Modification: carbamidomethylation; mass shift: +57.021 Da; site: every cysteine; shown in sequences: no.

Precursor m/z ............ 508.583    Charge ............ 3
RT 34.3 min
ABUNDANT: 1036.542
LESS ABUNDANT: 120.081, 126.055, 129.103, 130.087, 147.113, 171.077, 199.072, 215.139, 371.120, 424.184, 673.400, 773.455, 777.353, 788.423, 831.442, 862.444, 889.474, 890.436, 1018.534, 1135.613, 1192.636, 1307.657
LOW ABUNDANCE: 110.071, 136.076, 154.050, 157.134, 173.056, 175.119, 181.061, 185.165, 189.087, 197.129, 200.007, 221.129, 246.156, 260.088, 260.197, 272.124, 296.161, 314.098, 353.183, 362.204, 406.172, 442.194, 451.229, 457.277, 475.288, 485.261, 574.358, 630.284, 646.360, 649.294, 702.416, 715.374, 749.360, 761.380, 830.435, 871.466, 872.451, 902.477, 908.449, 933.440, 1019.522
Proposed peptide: ESDGVFTDREQLK, confident
Theoretical neutral mass: 1522.7264 Da
Intensity explained: 57%
Cleavages seen: 9 of 12
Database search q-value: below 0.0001
Protein match: RNA-binding transcriptional accessory protein (FUT82_00330, A0A0B7GXM5)
Location: 526-538
Observed mass: 1522.727 Da
Stretches of unproven order: E1-S2, R9-Q11
Identified fragments:
147.113,y1 +K
260.197,y2 +L
673.400,y5 +REQ
788.423,y6 +D
889.474,y7 +T
1036.542,y8 +F
1135.613,y9 +V
1192.636,y10 +G
1307.657,y11 +D
129.103,y1-H2O
130.087,y1-NH3
871.466,y7-H2O
872.451,y7-NH3
1018.534,y8-H2O
1019.522,y8-NH3
199.072,b2-H2O
314.098,b3-H2O
371.120,b4-H2O
189.087,a2
173.056,internal-DG
260.088,internal-SDG
272.124,internal-DGV
120.081,immonium F

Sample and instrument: Recorded for this sample: organism: Treponema phagedenis; material: cell pellet. Proteolytic enzyme: trypsin. MS instrument: Q Exactive.